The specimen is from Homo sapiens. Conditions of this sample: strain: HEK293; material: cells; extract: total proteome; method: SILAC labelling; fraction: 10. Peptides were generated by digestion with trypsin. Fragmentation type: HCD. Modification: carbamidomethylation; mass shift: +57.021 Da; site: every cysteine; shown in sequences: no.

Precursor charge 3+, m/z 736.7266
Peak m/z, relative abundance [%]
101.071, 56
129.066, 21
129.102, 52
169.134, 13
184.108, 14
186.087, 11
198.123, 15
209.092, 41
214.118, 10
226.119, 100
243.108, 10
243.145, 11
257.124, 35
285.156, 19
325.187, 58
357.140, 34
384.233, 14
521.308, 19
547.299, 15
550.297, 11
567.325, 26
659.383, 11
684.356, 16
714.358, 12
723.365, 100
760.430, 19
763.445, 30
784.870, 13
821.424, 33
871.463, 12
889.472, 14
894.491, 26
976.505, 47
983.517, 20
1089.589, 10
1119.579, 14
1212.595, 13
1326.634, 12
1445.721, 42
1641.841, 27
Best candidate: NKPQVPVPGSDISETQVERK [0.90]
Modifications: none
Theoretical neutral mass: 2207.1546 Da
Share of listed intensity explained: 72%
From protein: PIN2/TERF1-interacting telomerase inhibitor 1 (PINX1, Q96BK5)
Position in protein: 191-210
Organism: Homo sapiens
Observed mass: 2207.158 Da
Order not fixed by the main ion series: N1-K2, P3-V5, P6-V7, P8-D11, Q16-K20
Explained peaks:
101.071	immonium Q
129.102	y1-H2O
226.119	b2-NH3
243.145	b2
325.187	int. PQV
357.140	int. PGSD
521.308	int. PQVPV
550.297	b5-NH3
567.325	b5
659.383	y5
714.358	y13-H2O^2
723.365	y13^2
760.430	y6
763.445	b7
821.424	y15^2
871.463	y7-H2O
889.472	y7
976.505	y8
983.517	y18^2
1089.589	y9
1119.579	b11
1445.721	y13
1641.841	y15